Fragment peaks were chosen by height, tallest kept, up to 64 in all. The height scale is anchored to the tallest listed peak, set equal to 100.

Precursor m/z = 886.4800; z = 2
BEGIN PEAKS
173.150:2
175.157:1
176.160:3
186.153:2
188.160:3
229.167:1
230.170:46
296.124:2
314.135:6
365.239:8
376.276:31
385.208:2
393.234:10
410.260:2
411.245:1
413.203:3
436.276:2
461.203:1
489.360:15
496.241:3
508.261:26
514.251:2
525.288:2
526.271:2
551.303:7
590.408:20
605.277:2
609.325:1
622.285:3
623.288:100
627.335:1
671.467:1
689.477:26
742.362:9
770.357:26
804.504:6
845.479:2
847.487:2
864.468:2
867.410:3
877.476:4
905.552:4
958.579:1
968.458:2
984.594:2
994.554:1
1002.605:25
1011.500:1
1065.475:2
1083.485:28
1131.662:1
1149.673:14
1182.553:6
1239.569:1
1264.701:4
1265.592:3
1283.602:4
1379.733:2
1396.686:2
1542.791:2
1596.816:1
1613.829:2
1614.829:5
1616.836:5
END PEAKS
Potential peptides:
1. (tmt)-YDDFPTDVTLK(tmt): 0.99
PTMs: a TMT 6/10/11-plex tag on the N-terminus and a TMT 6/10/11-plex tag on K11
Calculated mass: 1770.9446 Da
Precursor error: +0.5 ppm
Backbone bonds with an ion: 10 of 10
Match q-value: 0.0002
Neutral mass: 1770.945 Da
Explained peaks:
ion	m/z
whole tag	230.170
int PTD-H2O	296.124
int PTD	314.135
a1	365.239
y1	376.276
b1	393.234
int PTDV	413.203
int DFPT	461.203
y2	489.360
b2	508.261
int PTDVT	514.251
y3	590.408
b3-H2O	605.277
b3	623.288
int PTDVTL	627.335
y4-H2O	671.467
y4	689.477
a4	742.362
b4	770.357
y5	804.504
b5	867.410
precursor-H2O++	877.476
y6	905.552
b6	968.458
y7-H2O	984.594
y7	1002.605
b7-H2O	1065.475
b7	1083.485
y8-H2O	1131.662
y8	1149.673
b8	1182.553
y9	1264.701
b9-H2O	1265.592
b9	1283.602
y10	1379.733
b10	1396.686

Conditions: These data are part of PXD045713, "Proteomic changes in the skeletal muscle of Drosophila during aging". Organism(s): Drosophila melanogaster. Recorded for this sample: run type: fraction series; strain: w1118; material: thorax (skeletal muscle), male; mixed conditions: age 1 week and 8 weeks; fraction: 12. enzyme=trypsin. Acquisition: HCD on Orbitrap Fusion.